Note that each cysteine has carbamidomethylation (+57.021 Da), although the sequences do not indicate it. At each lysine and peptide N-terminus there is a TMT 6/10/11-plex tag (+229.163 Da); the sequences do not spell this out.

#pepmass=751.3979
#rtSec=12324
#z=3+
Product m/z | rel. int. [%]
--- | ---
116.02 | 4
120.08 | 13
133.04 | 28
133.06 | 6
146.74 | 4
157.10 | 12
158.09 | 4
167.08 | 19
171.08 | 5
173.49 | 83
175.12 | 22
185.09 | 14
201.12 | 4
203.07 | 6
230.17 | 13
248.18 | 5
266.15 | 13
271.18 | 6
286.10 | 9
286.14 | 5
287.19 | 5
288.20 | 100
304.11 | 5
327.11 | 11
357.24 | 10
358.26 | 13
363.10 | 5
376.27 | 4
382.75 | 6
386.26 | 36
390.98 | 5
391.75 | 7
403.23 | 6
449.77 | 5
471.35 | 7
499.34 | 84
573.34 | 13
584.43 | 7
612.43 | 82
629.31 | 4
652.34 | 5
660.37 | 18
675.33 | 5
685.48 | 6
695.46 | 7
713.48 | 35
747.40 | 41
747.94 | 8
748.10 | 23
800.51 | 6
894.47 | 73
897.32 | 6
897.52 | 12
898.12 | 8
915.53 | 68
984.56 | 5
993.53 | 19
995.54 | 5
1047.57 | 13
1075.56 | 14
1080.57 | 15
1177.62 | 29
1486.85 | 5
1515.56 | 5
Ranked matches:
* GVILTSDCPSVFSSGLDLR (very strong)
Precursor mass error: -0.1 ppm
Backbone bonds with an ion: 17 of 18
Observed mass: 2251.172 Da
Fragment ions:
175.12: y1 +R
288.20: y2 +L
403.23: y3 +D
573.34: y5 +GL
660.37: y6 +S
747.40: y7 +S
894.47: y8 +F
993.53: y9 +V
1080.57: y10 +S
1177.62: y11 +P
287.19: b1 +G
386.26: b2 +V
499.34: b3 +I
612.43: b4 +L
713.48: b5 +T
800.51: b6 +S
915.53: b7 +D
1075.56: b8 +C
158.09: y1-NH3
271.18: y2-NH3
695.46: b5-H2O
897.52: b7-H2O
358.26: a2
471.35: a3
584.43: a4
685.48: a5
1047.57: a8
157.10: int(PS-CO)
167.08: int(PS-H2O)
185.09: int(PS)
203.07: int(SD)
286.10: int(TSD-H2O)
286.14: int(GLD)
304.11: int(TSD)
363.10: int(SDC)
120.08: immonium F
133.04: immonium C(cam)
230.17: whole tag

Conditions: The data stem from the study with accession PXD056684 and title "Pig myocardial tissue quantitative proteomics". The sample derives from Sus scrofa domesticus. Experimental condition: strain: Large White; material: myocardial tissue. The protein sample was treated with trypsin for digestion. Fragmentation: HCD; instrument: Orbitrap Fusion.